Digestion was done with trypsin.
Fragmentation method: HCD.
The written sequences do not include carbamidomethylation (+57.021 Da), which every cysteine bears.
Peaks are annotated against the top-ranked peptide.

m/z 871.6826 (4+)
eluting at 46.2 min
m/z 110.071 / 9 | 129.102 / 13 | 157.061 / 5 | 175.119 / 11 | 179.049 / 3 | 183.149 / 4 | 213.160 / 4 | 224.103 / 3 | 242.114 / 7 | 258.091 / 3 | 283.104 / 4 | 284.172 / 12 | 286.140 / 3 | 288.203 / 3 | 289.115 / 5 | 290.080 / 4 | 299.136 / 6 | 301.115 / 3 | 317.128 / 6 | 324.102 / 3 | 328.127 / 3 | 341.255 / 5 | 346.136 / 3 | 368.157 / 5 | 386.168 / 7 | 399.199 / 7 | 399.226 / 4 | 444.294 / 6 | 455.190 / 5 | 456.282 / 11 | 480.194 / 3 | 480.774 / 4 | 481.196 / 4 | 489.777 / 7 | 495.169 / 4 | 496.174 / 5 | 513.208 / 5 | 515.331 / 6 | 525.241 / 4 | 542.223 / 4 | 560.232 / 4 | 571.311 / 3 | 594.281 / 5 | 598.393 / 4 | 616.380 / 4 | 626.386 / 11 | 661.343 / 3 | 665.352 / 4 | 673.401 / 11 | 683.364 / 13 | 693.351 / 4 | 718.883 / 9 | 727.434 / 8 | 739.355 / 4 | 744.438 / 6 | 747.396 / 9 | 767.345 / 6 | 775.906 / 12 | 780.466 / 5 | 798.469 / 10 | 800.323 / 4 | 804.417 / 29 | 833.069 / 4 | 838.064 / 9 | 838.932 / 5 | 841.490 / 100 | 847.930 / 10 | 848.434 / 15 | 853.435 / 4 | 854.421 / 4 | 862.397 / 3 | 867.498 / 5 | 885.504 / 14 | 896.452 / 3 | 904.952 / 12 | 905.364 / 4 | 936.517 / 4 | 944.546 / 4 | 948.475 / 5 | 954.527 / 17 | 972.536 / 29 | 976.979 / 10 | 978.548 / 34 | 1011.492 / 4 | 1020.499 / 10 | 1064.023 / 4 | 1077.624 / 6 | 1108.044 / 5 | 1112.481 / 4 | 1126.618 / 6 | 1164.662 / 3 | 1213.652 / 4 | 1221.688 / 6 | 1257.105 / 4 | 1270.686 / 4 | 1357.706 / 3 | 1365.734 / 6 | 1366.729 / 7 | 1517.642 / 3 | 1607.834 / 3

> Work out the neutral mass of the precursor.
M = (m/z − 1.00728) × 4 = 3482.701 Da.

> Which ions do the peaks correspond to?
175.119  y1 +R
288.203  y2 +L
444.294  y4 +GV
515.331  y5 +A
616.380  y6 +T
673.401  y7 +G
744.438  y8 +A
841.490  y9 +P
978.548  y10 +H
489.777  y10++
1077.624  y11 +V
1164.662  y12 +S
1221.688  y13 +G
1365.734  y15 +GS
683.364  y15++
718.883  y16++ +A
747.396  y17++ +G
775.906  y18++ +G
1607.834  y19 +G
804.417  y19++
847.930  y20++ +S
904.952  y21++ +N
948.475  y22++ +S
976.979  y23++ +G
1020.499  y24++ +S
1064.023  y25++ +S
838.064  y30+++
341.255  b3 +KVL
456.282  b4 +D
626.386  b6 +GL
727.434  b7 +T
798.469  b8 +A
885.504  b9 +S
972.536  b10 +S
1126.618  b12 +PG
1213.652  b13 +S
1270.686  b14 +G
1357.706  b15 +S
480.774  y10-H2O++
838.932  y20-H2O++
896.452  y21-NH3++
1011.492  y24-H2O++
780.466  b8-H2O
867.498  b9-H2O
954.527  b10-H2O
598.393  a6
944.546  a10
213.160  int(VL)
224.103  int(SPG-H2O)
242.114  int(SPG)
286.140  int(LDG)
289.115  int(SNS)
299.136  int(PGSG)
346.136  int(SGSN)
386.168  int(PGSGS)
399.226  int(LDGL)
110.071  imm(H)
848.434  y20++ isotope
1366.729  y15 isotope

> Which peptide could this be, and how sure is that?
1. KVLDGLTASSPGSGSSSGSNSGGGAGSGSVHPAGTAGVLR	0.99

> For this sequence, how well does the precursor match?
Theoretical m/z 871.6819; mass error +0.8 ppm.

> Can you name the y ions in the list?
y1, y2, y4, y5, y6, y7, y8, y9, y10, y11, y12, y13, y15, y16, y17, y18, y19, y20, y21, y22, y23, y24, y25 and y30.

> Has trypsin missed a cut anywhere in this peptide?
missed=1; after K1.